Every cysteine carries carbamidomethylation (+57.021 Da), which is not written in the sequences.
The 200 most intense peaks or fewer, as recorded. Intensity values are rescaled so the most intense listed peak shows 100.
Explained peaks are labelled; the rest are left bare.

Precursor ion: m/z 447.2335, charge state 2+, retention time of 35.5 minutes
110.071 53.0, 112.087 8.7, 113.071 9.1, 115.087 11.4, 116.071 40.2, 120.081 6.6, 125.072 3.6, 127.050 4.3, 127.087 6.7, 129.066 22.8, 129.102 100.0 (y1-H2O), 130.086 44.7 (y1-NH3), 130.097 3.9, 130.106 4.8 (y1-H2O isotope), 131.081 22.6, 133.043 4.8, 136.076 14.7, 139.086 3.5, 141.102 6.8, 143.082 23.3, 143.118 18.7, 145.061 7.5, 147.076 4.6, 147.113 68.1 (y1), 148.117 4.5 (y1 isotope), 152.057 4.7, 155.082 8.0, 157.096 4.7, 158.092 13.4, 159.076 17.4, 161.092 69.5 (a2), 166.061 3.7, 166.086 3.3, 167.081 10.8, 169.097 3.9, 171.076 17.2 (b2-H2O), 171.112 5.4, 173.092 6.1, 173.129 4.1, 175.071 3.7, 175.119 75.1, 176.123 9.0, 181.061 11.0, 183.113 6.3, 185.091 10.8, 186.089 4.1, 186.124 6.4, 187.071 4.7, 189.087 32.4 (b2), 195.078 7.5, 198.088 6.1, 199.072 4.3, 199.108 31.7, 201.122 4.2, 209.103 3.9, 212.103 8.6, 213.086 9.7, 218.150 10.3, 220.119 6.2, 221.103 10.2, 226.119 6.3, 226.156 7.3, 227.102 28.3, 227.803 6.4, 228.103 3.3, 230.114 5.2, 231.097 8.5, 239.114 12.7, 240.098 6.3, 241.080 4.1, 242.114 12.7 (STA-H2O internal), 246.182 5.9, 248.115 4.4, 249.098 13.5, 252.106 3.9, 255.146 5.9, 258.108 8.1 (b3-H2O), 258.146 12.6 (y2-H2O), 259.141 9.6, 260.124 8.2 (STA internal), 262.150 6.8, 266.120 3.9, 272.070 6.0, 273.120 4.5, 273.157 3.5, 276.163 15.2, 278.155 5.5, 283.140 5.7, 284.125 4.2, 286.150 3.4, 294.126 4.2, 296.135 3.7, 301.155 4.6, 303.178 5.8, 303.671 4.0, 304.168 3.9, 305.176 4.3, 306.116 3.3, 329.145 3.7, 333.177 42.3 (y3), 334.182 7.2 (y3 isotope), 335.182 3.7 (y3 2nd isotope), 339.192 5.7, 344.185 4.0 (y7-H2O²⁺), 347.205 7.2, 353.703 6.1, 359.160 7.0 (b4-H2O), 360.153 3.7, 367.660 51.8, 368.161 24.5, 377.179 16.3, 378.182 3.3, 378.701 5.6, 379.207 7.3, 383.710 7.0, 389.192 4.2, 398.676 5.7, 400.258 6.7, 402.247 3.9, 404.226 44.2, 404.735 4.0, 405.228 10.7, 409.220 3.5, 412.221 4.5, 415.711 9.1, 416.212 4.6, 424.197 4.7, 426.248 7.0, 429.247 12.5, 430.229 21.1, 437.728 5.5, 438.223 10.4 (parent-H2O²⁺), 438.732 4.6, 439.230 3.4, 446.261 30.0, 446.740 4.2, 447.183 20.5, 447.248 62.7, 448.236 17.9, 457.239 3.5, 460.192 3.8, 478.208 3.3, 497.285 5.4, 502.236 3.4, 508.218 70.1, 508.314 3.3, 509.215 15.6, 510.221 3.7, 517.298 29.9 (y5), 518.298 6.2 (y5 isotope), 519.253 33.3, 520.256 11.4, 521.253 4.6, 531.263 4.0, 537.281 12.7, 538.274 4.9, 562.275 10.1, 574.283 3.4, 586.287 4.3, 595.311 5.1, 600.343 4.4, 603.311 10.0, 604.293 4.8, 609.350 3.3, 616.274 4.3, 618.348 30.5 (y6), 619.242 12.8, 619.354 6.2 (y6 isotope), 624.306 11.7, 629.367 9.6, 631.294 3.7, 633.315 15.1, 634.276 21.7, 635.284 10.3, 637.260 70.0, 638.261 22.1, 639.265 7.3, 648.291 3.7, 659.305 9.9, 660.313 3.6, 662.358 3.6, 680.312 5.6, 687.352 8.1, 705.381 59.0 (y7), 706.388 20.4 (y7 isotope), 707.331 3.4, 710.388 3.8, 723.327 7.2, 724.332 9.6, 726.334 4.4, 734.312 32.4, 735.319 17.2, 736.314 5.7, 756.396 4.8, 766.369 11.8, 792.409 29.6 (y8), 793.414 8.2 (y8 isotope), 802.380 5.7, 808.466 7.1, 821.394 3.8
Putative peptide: TSSTALGEK
Match probability: 99%
Modified residues: none | Molecular formula: C36H64N10O16 | Calculated mass: 892.4502 Da | Cleavages seen: 6 of 8 | Protein match: Elongin-A (Eloa, Q8CB77) | Order not fixed by the main ion series: A5-L6, G7-E8

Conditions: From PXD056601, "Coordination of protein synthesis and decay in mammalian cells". The analysed material came from Mus musculus. The protease used was trypsin. MS instrument: Orbitrap Exploris 480 | fragmentation: HCD.